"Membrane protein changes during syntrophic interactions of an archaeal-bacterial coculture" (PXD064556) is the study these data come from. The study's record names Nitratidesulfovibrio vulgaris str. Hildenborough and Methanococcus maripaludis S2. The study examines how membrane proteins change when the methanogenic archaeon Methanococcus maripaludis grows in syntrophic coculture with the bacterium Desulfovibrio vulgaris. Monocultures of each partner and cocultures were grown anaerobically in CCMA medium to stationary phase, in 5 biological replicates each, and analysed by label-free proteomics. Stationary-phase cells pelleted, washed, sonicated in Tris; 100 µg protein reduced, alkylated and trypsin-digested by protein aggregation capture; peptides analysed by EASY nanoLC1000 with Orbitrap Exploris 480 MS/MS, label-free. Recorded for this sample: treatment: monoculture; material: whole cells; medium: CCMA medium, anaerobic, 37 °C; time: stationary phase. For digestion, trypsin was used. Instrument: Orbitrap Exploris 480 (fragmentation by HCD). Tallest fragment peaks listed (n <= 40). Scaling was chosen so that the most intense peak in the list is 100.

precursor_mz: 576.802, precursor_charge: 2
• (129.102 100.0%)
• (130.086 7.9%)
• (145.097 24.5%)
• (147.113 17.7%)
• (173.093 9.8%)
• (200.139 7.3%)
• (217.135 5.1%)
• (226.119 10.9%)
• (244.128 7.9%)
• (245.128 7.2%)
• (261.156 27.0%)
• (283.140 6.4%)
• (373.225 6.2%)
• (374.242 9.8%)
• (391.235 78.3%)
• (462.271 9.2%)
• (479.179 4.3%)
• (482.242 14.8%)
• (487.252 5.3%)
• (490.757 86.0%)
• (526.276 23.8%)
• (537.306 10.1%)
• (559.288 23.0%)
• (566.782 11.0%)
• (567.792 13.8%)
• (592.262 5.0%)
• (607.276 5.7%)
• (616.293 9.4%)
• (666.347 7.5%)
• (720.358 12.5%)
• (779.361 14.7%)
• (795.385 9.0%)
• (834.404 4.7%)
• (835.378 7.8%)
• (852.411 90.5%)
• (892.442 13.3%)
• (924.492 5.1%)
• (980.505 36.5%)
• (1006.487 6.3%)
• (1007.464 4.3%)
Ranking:
- TAKGEEYLNK (75%)
- TAKGEEYINK (25%)
Observed mass: 1151.589 Da
Peak identities (first sequence):
  147.113 y1
  261.156 y2
  374.242 y3
  537.306 y4
  666.347 y5
  795.385 y6
  852.411 y7
  980.505 y8
  490.757 y8^2
  526.276 y9^2
  173.093 b2
  487.252 b5
  244.128 b5^2
  616.293 b6
  779.361 b7
  892.442 b8
  1006.487 b9
  129.102 y1-18
  130.086 y1-17
  834.404 y7-18
  835.378 y7-17
  482.242 y8-17^2
  145.097 a2
  567.792 parent-18^2
  200.139 internal AK
  479.179 internal GEEY